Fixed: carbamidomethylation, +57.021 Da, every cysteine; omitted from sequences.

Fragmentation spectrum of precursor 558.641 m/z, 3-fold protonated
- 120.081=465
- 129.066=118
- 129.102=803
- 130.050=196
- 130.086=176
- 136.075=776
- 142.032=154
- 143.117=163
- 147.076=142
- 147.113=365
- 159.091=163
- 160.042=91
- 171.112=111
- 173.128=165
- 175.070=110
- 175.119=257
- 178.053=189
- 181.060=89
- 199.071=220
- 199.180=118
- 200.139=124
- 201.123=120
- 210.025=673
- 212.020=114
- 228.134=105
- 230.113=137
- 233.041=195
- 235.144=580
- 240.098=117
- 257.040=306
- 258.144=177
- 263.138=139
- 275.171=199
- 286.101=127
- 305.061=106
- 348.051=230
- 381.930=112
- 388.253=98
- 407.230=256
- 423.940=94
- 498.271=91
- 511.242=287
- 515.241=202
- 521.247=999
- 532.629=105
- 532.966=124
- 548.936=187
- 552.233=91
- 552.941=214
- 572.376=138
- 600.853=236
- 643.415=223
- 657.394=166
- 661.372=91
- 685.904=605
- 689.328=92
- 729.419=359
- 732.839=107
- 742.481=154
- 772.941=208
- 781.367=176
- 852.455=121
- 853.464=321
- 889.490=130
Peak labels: 129.102 y1-H2O | 685.904 y13(2+) | 147.113 y1 | 729.419 y14(2+) | 600.853 y11(2+) | 643.415 y6 | 199.071 b2-H2O | 772.941 y15(2+) | 275.171 y2 | 130.050 b1 | 258.144 y2-NH3 | 130.086 y1-NH3 | 657.394 y12(2+) | 742.481 y7 | 572.376 y5 | 286.101 b3-H2O | 388.253 y3
Best match: [Acetyl]-SSSGLNSEKVAALIQK, 0.99
Modifications: acetylation on the N-terminus
Chemical formula: C71H124N20O26
Theoretical neutral mass: 1672.8996 Da
Intensity explained: 31%
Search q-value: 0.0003
Residues the ladder does not order: N6-K9, A12-L13

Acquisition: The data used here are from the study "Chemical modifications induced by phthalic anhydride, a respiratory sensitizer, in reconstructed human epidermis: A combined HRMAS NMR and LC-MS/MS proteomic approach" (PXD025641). The biological material was derived from Homo sapiens. Recorded for this sample: material: reconstructed human epidermis. The protease used was trypsin. Mass spectrometer: Q Exactive HF.